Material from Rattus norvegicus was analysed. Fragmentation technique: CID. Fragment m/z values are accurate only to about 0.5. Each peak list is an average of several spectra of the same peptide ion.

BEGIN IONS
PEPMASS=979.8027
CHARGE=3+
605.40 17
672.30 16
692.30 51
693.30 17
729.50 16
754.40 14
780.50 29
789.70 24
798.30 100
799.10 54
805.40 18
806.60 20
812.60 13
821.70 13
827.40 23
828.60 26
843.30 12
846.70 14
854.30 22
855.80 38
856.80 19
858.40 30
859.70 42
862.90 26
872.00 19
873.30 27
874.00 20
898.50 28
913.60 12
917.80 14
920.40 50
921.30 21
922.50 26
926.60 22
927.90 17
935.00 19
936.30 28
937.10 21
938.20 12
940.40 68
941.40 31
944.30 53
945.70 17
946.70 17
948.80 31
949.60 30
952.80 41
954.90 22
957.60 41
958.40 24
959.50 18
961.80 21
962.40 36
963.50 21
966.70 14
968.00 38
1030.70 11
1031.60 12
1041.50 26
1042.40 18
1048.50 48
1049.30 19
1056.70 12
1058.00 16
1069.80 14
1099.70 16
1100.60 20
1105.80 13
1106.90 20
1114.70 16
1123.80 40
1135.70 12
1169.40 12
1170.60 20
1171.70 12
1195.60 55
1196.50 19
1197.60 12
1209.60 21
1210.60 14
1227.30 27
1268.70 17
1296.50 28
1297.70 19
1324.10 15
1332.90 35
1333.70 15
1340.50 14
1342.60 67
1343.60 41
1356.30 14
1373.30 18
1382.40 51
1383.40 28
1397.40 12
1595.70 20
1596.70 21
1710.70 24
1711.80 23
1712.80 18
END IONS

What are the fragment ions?
692.30 → y5
805.40 → y6 +L
920.40 → y7 +D
1048.50 → y8 +Q
1195.60 → y9 +F
1296.50 → y10 +T
1595.70 → y13 +PTT
798.30 → y13++
1710.70 → y14 +D
855.80 → y14++
948.80 → y16++ +SV
1169.40 → y20++
827.40 → b8
940.40 → b9 +I
1041.50 → b10 +T
1342.60 → b13 +SVD
821.70 → b16++ +PTT
872.00 → b17++ +T
945.70 → b18++ +F
1123.80 → b21++ +QDL
1332.90 → b24++ +C[+57.0215]EE
1382.40 → b25++ +V
922.50 → b9-H2O
1209.60 → b12-H2O
693.30 → y5 isotope
921.30 → y7 isotope
941.40 → b9 isotope
1042.40 → b10 isotope
1049.30 → y8 isotope
1196.50 → y9 isotope
1210.60 → b12-H2O isotope
1297.70 → y10 isotope
1343.60 → b13 isotope
1596.70 → y13 isotope
1711.80 → y14 isotope

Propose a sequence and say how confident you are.
  AHYGGDILITSVDPTTTFQDLC[+57.0215]EEVR: 99%

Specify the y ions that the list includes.
y5, y6, y7, y8, y9, y10, y13, y14, y16 and y20.

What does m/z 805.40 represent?
That peak, m/z 805.40, is y6: the last 6 residues (LCEEVR), charge 1+.

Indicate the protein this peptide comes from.
Protein kinase C zeta type (Prkcz, P09217), residues 20 to 45.

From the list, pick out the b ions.
b8, b9, b10, b13, b16, b17, b18, b21, b24 and b25.